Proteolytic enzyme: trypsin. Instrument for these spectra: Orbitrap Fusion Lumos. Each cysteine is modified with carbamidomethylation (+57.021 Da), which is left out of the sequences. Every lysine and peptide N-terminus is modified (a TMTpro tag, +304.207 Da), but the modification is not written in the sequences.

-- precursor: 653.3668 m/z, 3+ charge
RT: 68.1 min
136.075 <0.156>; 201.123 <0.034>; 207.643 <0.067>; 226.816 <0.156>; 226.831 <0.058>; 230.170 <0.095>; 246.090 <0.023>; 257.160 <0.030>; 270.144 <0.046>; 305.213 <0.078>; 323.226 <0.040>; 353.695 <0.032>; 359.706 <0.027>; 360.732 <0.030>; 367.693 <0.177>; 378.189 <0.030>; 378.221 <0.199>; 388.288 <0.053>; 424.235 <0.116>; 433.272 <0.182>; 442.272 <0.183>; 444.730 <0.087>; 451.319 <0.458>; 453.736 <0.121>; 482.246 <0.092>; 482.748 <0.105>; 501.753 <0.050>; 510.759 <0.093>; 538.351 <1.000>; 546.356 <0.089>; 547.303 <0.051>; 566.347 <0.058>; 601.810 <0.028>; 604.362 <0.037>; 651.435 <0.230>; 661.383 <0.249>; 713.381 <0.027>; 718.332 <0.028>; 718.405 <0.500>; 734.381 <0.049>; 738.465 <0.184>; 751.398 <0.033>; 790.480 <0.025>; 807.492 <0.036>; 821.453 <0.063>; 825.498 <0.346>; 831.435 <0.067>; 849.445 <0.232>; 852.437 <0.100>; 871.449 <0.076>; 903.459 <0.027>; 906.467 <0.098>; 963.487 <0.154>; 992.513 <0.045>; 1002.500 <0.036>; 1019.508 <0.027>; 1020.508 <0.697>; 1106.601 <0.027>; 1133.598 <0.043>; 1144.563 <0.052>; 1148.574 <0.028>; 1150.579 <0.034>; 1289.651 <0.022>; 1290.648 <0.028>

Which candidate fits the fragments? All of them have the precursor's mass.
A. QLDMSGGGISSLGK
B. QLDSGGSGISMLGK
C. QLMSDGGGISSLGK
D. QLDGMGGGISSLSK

It is D, QLDGMGGGISSLSK.

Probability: 99%
Ion assignments: 201.123 IS internal, 246.090 GMG internal, 305.213 whole tag, 360.732 y4-H2O^2, 433.272 b1, 451.319 y1, 538.351 y2, 546.356 b2, 651.435 y3, 661.383 b3, 718.405 b4, 738.465 y4, 807.492 y5-H2O, 821.453 a5, 825.498 y5, 831.435 b5-H2O, 849.445 b5, 906.467 b6, 963.487 b7, 992.513 a8, 1002.500 b8-H2O, 1020.508 b8, 1133.598 b9, 1289.651 b11-H2O, 1290.648 b11-H2O isotope